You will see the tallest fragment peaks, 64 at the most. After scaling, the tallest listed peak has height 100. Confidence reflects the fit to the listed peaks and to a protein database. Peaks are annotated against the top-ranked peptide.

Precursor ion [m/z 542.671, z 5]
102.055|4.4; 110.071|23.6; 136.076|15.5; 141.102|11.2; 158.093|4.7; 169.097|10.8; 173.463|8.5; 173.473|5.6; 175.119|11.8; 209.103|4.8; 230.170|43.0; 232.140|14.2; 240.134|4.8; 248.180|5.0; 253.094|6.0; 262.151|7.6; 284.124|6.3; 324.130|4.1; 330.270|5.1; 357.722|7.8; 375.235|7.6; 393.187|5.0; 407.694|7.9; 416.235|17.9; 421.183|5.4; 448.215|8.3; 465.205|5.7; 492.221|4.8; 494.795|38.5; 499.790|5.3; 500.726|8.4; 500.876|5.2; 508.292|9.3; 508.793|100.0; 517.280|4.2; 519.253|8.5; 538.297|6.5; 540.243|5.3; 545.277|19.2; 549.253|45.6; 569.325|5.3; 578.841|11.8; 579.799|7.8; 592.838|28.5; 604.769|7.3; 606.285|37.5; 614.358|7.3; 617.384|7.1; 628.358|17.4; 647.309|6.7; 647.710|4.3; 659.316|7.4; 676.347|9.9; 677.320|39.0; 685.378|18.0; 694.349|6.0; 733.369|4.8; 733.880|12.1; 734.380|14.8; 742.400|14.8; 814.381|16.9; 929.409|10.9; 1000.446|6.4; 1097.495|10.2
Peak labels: {"102.055": "immonium E", "110.071": "immonium H", "141.102": "internal-PA-CO", "158.093": "y(1)-NH3", "169.097": "internal-PA", "175.119": "y(1)", "209.103": "internal-HA", "230.170": "cleaved tag", "232.140": "y(2)", "240.134": "internal-PAA", "253.094": "internal-DH", "284.124": "internal-PAD", "324.130": "internal-ADH", "407.694": "y(8)^2+", "416.235": "b(2)", "421.183": "internal-PADH", "448.215": "y(4)", "465.205": "y(9)^2+", "492.221": "internal-PADHA", "499.790": "b(5)-H2O^2+", "500.726": "y(10)^2+", "508.793": "b(5)^2+", "517.280": "a(3)", "519.253": "y(5)", "540.243": "y(11)-H2O^2+", "545.277": "b(3)", "549.253": "y(11)^2+", "592.838": "b(7)^2+", "604.769": "y(12)-H2O^2+", "606.285": "y(6)", "628.358": "b(8)^2+", "659.316": "b(4)", "677.320": "y(7)", "685.378": "b(9)^2+", "733.880": "b(10)-NH3^2+", "734.380": "b(10)-NH3^2+ 13C", "742.400": "b(10)^2+", "814.381": "y(8)", "929.409": "y(9)", "1000.446": "y(10)", "1097.495": "y(11)"}
Top candidate: [+229.1629]-ADENK[+229.1629]PAANNEPADHASASEGR
Confidence in the match: almost certain
PTMs: a TMT 6/10/11-plex tag on the N-terminus and a TMT 6/10/11-plex tag on K5 | Monoisotopic mass: 2708.3156 Da | Backbone bonds with an ion: 18 of 21 | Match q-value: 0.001 | Species: Chaetomium thermophilum | Measured neutral mass: 2708.319 Da | Residues whose order the peaks leave open: A1-D2, P6-A7, S19-E20

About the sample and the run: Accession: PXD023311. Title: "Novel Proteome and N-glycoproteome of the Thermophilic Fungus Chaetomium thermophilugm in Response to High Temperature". Organism of origin: Thermochaetoides thermophila. Recorded for this sample: strain: CGMCC 3.17990; material: mycelium; medium: CCM medium; time: 3 days growth; temperature: 30, 50 and 55 °C mixed in one TMT set; fraction: 2. Peptides were produced with trypsin as the protease. Instrument: Q Exactive Plus (fragmentation by HCD).